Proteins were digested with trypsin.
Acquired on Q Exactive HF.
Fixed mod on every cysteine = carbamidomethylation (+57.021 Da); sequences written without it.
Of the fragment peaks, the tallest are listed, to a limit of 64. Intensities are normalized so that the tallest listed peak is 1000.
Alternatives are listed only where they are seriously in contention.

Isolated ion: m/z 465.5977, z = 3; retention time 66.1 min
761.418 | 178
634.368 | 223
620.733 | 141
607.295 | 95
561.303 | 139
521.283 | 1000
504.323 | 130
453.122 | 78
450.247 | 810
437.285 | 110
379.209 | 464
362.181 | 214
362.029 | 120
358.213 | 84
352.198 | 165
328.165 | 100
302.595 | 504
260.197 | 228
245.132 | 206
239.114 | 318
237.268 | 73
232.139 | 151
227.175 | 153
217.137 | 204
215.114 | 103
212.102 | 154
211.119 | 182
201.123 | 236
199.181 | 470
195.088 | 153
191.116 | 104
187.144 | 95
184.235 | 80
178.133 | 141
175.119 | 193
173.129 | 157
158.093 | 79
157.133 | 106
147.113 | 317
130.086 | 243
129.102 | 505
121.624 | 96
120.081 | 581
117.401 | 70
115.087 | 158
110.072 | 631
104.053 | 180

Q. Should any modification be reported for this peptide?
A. No, none.

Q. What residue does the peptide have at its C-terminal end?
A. The residue is arginine (R).

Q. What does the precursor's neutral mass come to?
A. Taking the proton mass 1.00728 off the m/z and then multiplying by 3 gives 1393.771 Da.

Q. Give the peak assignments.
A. 175.12 is y_1 +R | 232.14 is y_2 +G | 379.21 is y_3 +F | 450.25 is y_4 +A | 521.28 is y_5 +A | 634.37 is y_6 +L | 561.30 is b_5 | 761.42 is b_7 +IS | 158.09 is y_1-NH3 | 215.11 is y_2-NH3 | 362.18 is y_3-NH3 | 352.20 is y_7-H2O++ | 358.21 is b_3-NH3 | 173.13 is int IS-CO | 201.12 is int IS | 120.08 is imm. F

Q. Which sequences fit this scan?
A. {"FKVADISLAAFGR": "98%"}

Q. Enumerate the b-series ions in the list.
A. b5 and b7.

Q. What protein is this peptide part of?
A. Adenosylhomocysteinase (ASPBRDRAFT_523937, A0A1L9UR08), residues 8 to 20.

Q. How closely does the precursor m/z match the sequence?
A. Computed m/z 465.5979, giving -0.4 ppm error.